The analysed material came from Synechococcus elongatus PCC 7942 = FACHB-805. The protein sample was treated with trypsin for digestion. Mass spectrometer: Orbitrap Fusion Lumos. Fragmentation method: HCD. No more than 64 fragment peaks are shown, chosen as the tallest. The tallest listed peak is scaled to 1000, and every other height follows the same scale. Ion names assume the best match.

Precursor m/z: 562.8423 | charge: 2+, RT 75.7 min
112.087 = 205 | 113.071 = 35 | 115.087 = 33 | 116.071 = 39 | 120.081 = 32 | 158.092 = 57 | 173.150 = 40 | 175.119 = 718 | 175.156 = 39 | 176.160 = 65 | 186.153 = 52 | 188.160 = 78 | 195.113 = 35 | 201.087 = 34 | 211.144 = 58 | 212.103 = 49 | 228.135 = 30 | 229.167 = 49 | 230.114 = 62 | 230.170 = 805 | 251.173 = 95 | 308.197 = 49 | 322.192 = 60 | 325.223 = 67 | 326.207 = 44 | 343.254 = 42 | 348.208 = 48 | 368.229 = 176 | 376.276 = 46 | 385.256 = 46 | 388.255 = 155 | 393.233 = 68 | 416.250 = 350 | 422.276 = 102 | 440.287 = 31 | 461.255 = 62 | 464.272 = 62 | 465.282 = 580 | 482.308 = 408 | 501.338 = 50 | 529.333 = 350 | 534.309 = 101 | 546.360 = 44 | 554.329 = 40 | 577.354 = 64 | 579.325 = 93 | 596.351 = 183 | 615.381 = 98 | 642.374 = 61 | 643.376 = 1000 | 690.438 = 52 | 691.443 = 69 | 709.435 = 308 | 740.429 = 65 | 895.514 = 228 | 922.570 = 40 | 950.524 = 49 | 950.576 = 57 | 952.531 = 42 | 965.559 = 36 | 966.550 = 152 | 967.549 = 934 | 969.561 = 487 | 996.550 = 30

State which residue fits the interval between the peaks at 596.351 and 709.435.
Spacing 113.084 -> leucine or isoleucine (L/I), residue mass 113.084.

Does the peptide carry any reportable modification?
Yes. Present: a TMT 6/10/11-plex tag on the N-terminus.

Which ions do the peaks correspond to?
| m/z | ion |
|---|---|
| 175.119 | y1 +R |
| 385.256 | y3 +PL |
| 482.308 | y4 +P |
| 596.351 | y5 +N |
| 709.435 | y6 +L |
| 416.250 | b1 +(tmt)-W |
| 529.333 | b2 +L |
| 643.376 | b3 +N |
| 740.429 | b4 +P |
| 158.092 | y1-NH3 |
| 368.229 | y3-NH3 |
| 465.282 | y4-NH3 |
| 579.325 | y5-NH3 |
| 388.255 | a1 |
| 501.338 | a2 |
| 615.381 | a3 |
| 554.329 | parent-NH3^2 |
| 195.113 | internal PP |
| 211.144 | internal PL |
| 212.103 | internal NP |
| 228.135 | internal LN |
| 308.197 | internal PPL |
| 112.087 | immonium R-NH3 |
| 230.170 | intact tag |

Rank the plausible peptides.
{"(tmt)-WLNPPLR": 0.99}

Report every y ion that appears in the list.
y1, y3, y4, y5 and y6.

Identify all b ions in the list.
b1, b2, b3 and b4.